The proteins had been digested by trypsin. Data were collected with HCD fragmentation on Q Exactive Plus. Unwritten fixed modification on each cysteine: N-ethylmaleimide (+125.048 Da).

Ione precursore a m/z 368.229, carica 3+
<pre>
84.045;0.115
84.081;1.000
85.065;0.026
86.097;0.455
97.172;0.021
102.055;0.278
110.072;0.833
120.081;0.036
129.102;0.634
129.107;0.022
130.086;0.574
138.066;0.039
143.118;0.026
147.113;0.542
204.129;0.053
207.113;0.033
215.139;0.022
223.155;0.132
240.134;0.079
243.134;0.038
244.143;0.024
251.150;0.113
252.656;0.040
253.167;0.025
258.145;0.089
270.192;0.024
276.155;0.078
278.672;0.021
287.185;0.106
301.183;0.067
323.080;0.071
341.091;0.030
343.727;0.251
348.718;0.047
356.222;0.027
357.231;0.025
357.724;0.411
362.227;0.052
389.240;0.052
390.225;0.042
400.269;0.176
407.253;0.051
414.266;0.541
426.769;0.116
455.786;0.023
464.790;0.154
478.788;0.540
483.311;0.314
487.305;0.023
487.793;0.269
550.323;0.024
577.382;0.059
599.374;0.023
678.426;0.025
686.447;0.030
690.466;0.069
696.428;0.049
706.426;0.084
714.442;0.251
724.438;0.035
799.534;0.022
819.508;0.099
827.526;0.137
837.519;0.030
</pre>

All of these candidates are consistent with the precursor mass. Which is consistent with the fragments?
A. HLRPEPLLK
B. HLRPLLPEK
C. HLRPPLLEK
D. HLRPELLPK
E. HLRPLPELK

C

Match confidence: secure, 99%
Peaks accounted for: imm. E-H2O 84.045; imm. K-NH3 84.081; imm. L/I 86.097; imm. E 102.055; imm. H 110.072; y1-H2O 129.102; y1-NH3 130.086; y1 147.113; b3++ 204.129; internal-LE-CO 215.139; a2 223.155; internal-LE 243.134; b4-NH3++ 244.143; b2 251.150; b4++ 252.656; y2-H2O 258.145; internal-LR 270.192; y2 276.155; b5++ 301.183; y6++ 348.718; b6++ 357.724; p-H2O+++ 362.227; y3 389.240; b3-NH3 390.225; b3 407.253; b7++ 414.266; y7++ 426.769; b8++ 478.788; y8++ 483.311; internal-PPLLE 550.323; y5 599.374; a6 686.447; y6 696.428; b6 714.442; a7 799.534; b7 827.526